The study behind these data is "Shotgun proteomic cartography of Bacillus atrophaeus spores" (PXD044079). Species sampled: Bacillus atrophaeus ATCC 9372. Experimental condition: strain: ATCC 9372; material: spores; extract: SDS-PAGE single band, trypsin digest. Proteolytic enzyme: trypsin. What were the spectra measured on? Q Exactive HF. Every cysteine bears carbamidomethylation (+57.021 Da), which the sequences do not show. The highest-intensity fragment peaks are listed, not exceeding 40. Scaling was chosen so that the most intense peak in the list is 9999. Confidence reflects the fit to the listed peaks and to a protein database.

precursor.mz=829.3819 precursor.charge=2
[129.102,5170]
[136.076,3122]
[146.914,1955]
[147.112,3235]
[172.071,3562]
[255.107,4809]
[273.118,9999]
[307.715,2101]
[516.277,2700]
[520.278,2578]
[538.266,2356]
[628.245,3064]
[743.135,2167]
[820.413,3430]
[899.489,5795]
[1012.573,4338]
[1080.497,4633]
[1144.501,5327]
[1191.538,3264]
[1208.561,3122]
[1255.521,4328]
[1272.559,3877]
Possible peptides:
1) GNTLQTNDFM(+15.99)EIMK (85%)
2) something else (15%)
Modified residues: oxidation on M10
Elemental formula: C69H112N18O25S2
Precursor error: +0.3 ppm
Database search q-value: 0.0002
Organism: Bacillus atrophaeus
Fragment ions:
147.112	y1
520.278	y4
1144.501	y9
1272.559	y10
172.071	b2
273.118	b3
129.102	y1-18
1080.497	y9-64
1208.561	y10-64
1255.521	y10-17
255.107	b3-18